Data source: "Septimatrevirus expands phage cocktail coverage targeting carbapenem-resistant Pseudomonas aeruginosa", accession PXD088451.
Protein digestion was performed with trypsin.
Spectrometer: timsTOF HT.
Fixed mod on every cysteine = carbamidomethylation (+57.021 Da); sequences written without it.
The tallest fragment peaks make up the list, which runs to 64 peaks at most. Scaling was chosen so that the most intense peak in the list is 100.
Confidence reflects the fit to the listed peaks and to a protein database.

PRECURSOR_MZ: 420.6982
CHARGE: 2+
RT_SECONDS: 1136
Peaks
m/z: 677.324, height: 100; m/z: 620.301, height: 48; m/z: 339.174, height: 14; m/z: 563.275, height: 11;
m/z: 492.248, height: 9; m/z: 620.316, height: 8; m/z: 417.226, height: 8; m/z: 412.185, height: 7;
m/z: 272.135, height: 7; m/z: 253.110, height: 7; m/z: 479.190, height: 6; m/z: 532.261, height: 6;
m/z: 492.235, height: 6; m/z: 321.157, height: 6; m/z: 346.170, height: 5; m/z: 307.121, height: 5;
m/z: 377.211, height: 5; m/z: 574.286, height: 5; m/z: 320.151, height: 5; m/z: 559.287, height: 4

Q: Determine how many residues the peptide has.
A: Length: 8 residues.

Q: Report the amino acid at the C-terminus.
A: That is arginine (R).

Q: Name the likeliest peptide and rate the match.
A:
1. YGGADTTR	very strong, 99%

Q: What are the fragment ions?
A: 377.21 [y_3], 492.24 [y_4], 563.28 [y_5], 620.30 [y_6], 677.32 [y_7], 412.19 [parent-NH3^2+]

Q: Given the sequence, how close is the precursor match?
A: The calculated m/z comes out at 420.6959, for an error of +5.4 ppm.

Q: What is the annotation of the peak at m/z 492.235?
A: The identity of the m/z 492.235 peak is y_4: the last 4 residues (DTTR), charge 1+.